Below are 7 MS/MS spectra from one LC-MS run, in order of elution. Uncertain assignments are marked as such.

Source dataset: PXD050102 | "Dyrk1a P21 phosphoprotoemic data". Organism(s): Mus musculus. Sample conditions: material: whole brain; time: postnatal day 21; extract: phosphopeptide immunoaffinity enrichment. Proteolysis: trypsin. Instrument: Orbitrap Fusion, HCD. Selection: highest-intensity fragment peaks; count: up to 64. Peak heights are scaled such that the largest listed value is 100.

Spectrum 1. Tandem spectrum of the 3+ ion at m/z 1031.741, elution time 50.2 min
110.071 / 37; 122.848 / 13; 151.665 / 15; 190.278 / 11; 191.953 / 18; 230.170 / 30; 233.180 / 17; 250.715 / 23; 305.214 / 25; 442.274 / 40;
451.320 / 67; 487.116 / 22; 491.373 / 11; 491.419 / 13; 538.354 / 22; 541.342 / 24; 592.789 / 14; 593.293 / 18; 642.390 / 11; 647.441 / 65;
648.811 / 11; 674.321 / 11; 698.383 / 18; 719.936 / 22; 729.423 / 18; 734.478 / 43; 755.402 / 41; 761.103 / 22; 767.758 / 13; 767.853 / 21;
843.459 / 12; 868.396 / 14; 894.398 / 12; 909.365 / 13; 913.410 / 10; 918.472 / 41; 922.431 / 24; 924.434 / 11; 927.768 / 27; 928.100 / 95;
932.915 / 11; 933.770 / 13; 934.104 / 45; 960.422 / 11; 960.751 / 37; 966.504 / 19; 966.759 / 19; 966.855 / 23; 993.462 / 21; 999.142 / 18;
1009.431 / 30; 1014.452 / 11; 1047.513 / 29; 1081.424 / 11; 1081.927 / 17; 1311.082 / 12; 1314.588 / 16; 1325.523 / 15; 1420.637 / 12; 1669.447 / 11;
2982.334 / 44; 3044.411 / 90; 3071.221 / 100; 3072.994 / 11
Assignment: (tmtpro)-HVTSNASDS(ph)ES(ph)S(ph)YHEYGC(cam)SK(tmtpro), 0.35; or (tmtpro)-HVTSNAS(ph)DSES(ph)S(ph)YHEYGC(cam)SK(tmtpro), 0.30; or (tmtpro)-HVTSNAS(ph)DS(ph)ESS(ph)YHEYGC(cam)SK(tmtpro), 0.05; or (tmtpro)-HVTSNAS(ph)DS(ph)ES(ph)SYHEYGC(cam)SK(tmtpro), 0.05
The site of the modification is ambiguous.
Marked peaks for the leading candidate:
- Imm-H, 110.071
- cleaved tag, 305.214
- b1, 442.274
- y1, 451.320
- y2, 538.354
- b2, 541.342
- y7++, 592.789
- b9-H3PO4++, 593.293
- b3, 642.390
- y8++, 674.321
- y3, 698.383
- b4, 729.423
- y4, 755.402
- b5, 843.459
- y5, 918.472
- y6, 1047.513

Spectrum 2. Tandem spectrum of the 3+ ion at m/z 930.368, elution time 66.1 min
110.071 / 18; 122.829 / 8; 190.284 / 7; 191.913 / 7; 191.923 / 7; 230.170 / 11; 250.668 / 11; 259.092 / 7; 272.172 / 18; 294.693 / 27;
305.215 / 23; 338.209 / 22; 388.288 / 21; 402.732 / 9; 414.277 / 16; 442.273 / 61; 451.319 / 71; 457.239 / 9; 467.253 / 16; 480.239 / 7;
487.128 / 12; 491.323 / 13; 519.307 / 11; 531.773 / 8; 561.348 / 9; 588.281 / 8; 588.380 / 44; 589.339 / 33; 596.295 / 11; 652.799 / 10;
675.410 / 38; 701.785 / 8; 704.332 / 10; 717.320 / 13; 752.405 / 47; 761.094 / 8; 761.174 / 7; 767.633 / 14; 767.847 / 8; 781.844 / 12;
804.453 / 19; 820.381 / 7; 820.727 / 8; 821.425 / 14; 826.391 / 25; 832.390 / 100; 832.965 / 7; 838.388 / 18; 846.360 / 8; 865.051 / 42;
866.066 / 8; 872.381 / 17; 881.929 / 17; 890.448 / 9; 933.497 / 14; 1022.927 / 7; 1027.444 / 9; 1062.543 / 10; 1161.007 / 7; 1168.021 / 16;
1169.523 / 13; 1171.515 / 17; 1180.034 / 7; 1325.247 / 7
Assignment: (tmtpro)-HFYS(ph)S(ph)S(ph)ESEEEEESHK(tmtpro), 0.65; or (tmtpro)-HFYSS(ph)S(ph)ES(ph)EEEEESHK(tmtpro), 0.15; or (tmtpro)-HFYS(ph)S(ph)SES(ph)EEEEESHK(tmtpro), 0.05; or (tmtpro)-HFYS(ph)SS(ph)ES(ph)EEEEESHK(tmtpro), 0.05
The site of the modification is ambiguous.
Protein match: SH3-containing GRB2-like protein 3-interacting protein 1 (Sgip1, Q8VD37)
Marked peaks for the leading candidate:
- Imm-H, 110.071
- int EE, 259.092
- y2++, 294.693
- cleaved tag, 305.215
- y3++, 338.209
- y4++, 402.732
- a1, 414.277
- b1, 442.273
- y1, 451.319
- y5++, 467.253
- y6++, 531.773
- a2, 561.348
- y2, 588.380
- b2, 589.339
- y7++, 596.295
- y3, 675.410
- y9++, 704.332
- b3, 752.405
- y4, 804.453
- b4-H3PO4, 821.425
- y5, 933.497
- y6, 1062.543

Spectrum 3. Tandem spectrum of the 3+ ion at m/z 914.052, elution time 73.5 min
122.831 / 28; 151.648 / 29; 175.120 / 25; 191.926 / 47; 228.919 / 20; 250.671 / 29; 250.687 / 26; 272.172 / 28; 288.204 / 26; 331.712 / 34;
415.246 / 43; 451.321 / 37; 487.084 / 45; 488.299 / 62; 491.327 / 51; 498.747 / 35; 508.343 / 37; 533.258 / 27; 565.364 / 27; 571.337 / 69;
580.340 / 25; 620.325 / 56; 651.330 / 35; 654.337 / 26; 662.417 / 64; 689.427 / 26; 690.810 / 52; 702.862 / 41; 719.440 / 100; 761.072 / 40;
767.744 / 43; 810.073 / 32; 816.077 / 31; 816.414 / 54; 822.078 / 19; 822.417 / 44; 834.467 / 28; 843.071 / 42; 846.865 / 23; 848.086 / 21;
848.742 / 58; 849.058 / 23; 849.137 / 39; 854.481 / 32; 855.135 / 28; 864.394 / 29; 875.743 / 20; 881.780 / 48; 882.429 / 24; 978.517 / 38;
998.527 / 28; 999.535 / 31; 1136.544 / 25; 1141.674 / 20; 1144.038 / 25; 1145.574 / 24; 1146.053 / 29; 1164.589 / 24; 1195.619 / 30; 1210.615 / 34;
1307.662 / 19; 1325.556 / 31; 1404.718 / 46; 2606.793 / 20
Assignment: (tmtpro)-LRDS(ph)AS(ph)S(ph)AEDGEGSDGPGGK(tmtpro), 0.90
Intensity explained: 22% | Protein match: Sterile alpha motif domain-containing protein 14 (Samd14, Q8K070)
Marked peaks:
- y4++, 331.712
- b5-H3PO4++, 415.246
- y1, 451.321
- b6-H3PO4++, 498.747
- y2, 508.343
- y3, 565.364
- y4, 662.417
- b3, 689.427
- y5, 719.440
- y6, 834.467
- y8, 978.517
- y10, 1164.589

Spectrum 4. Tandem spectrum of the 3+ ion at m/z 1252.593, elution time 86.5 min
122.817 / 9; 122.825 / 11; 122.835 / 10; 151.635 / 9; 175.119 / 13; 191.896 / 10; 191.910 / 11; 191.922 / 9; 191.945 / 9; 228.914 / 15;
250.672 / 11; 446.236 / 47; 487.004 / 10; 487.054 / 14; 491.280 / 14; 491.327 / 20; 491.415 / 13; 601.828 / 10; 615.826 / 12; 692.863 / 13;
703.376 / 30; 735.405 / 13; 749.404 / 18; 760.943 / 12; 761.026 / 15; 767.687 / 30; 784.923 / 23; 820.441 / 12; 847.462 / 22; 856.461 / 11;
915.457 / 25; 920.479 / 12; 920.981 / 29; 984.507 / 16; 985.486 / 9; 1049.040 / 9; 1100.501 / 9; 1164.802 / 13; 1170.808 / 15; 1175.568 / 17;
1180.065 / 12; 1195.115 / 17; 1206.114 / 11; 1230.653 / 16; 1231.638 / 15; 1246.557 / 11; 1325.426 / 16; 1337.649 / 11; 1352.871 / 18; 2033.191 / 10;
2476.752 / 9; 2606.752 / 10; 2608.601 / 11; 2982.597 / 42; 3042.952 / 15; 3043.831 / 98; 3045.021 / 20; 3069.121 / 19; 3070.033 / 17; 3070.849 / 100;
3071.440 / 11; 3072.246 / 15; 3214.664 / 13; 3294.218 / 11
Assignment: (tmtpro)-REQEPGAGTPGIAAAEQQSVEFDS(ph)PDSGLPSSR isolated at M+1, 0.75; or (tmtpro)-REQEPGAGTPGIAAAEQQ(deam)SVEFDS(ph)PDSGLPSSR, 0.10
A deamidated peptide is hard to tell from a heavier isotope of the unmodified one.
Protein match: Small G protein signaling modulator 2 (Sgsm2, Q80U12)
Marked peaks for the leading candidate:
- y1, 175.119
- y4, 446.236
- b9++, 615.826
- b11++, 692.863
- y7, 703.376
- b12++, 749.404
- b13++, 784.923
- b14++, 820.441
- b4, 847.462
- y9, 915.457
- b16++, 920.479
- b16++ iso1, 920.981
- b17++, 984.507
- b21++, 1206.114
- b9, 1230.653

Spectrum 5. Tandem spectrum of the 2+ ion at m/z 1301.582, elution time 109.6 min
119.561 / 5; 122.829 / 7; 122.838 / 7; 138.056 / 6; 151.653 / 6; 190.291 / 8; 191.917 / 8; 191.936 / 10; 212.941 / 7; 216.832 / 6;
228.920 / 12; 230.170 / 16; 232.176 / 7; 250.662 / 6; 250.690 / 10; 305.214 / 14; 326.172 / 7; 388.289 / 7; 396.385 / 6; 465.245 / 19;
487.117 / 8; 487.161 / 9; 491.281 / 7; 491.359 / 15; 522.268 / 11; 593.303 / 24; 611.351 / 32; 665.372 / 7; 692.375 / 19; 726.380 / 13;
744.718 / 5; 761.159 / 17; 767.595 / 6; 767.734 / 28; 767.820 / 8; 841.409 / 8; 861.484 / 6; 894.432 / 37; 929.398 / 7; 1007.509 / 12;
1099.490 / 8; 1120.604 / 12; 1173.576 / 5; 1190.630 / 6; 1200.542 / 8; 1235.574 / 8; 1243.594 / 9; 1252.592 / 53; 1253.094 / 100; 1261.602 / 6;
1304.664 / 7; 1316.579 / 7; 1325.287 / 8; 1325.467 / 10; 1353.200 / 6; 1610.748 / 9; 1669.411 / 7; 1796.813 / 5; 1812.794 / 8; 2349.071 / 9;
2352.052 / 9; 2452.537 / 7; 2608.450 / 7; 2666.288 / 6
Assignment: (tmtpro)-C(cam)GAVSDLLS(ph)DTEEDDK(tmtpro)C(cam), 0.98
Intensity explained: 50% | Protein match: Voltage-dependent R-type calcium channel subunit alpha-1E (Cacna1e, Q61290) | Termini: one end was not made by the enzyme
Marked peaks:
- cleaved tag, 305.214
- b1, 465.245
- b2, 522.268
- b3, 593.303
- y2, 611.351
- b4, 692.375
- y3, 726.380
- y4, 841.409
- b6, 894.432
- b7, 1007.509
- y6, 1099.490
- b8, 1120.604
- y7, 1200.542
- prec-H3PO4++, 1252.592
- prec-H3PO4++ iso1, 1253.094
- b10-H3PO4, 1304.664
- y11-H3PO4, 1610.748

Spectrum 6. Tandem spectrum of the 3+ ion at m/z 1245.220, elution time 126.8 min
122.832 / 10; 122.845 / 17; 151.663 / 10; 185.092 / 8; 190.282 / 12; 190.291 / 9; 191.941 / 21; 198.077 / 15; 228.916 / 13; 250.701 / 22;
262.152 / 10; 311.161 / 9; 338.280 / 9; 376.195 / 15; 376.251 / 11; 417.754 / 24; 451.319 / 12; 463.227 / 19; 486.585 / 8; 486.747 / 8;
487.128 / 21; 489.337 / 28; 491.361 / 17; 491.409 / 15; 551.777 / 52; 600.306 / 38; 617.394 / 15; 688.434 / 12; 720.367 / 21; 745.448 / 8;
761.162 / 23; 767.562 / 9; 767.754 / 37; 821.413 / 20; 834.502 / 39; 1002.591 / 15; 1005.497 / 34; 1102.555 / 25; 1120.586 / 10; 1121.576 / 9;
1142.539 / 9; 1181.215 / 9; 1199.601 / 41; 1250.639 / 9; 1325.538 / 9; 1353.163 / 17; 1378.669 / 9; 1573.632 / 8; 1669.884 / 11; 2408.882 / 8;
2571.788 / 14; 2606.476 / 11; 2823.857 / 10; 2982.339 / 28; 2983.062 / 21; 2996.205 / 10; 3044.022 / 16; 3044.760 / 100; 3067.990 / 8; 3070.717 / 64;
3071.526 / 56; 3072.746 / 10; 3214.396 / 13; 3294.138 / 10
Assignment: (tmtpro)-AIQAGC(cam)SQEEDS(ph)VSLQS(ph)LS(ph)PPPSTGSLSNSR, 0.30; or (tmtpro)-AIQAGC(cam)SQEEDS(ph)VS(ph)LQSLS(ph)PPPSTGSLSNSR, 0.20; or (tmtpro)-AIQAGC(cam)SQEEDSVS(ph)LQS(ph)LS(ph)PPPSTGSLSNSR, 0.15; or (tmtpro)-AIQAGC(cam)SQEEDS(ph)VS(ph)LQS(ph)LSPPPSTGSLSNSR, 0.10
The site of the modification is ambiguous.
Marked peaks for the leading candidate:
- y2, 262.152
- y3, 376.195
- b1, 376.251
- y4, 463.227
- b2, 489.337
- y11++, 551.777
- y12++, 600.306
- b3, 617.394
- b4, 688.434
- y7, 720.367
- b5, 745.448
- y8, 821.413
- y10, 1005.497
- y11, 1102.555
- b8, 1120.586
- y12, 1199.601
- b10, 1378.669

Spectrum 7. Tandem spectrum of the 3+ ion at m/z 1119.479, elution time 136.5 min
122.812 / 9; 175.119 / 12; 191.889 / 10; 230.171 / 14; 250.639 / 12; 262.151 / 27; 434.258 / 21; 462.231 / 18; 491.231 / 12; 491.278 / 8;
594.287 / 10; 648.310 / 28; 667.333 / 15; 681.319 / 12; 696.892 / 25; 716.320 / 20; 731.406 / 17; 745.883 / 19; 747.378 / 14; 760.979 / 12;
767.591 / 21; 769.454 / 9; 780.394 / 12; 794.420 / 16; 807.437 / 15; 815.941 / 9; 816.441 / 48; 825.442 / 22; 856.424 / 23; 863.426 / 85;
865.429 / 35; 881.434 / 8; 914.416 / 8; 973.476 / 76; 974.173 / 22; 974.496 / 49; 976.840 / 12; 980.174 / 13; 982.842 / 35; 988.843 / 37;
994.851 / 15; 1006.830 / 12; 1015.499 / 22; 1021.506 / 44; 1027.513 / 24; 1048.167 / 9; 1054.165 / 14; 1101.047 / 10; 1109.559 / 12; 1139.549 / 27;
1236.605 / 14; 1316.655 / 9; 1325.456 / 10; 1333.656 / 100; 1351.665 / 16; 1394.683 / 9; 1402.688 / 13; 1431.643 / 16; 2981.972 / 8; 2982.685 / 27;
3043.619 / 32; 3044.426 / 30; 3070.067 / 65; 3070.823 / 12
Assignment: (tmtpro)-EC(cam)SLS(ph)PK(tmtpro)S(ph)TS(ph)PPPS(ph)PEVWAESR, 0.85; or (tmtpro)-EC(cam)SLS(ph)PK(tmtpro)S(ph)T(ph)SPPPS(ph)PEVWAESR, 0.05
The site of the modification is ambiguous.
Intensity explained: 39% | Protein match: Dematin (Dmtn, Q9WV69)
Marked peaks for the leading candidate:
- y1, 175.119
- y2, 262.151
- b1, 434.258
- y4, 462.231
- b2, 594.287
- y5, 648.310
- y12-H3PO4++, 667.333
- b3, 681.319
- b7-H3PO4++, 696.892
- y12++, 716.320
- b7++, 745.883
- y6, 747.378
- b8-H3PO4++, 780.394
- b5-H3PO4, 863.426
- b10-H3PO4++, 914.416
- y8, 973.476
- y10-H3PO4, 1139.549
- y11-H3PO4, 1236.605
- y12-H3PO4, 1333.656
- y12, 1431.643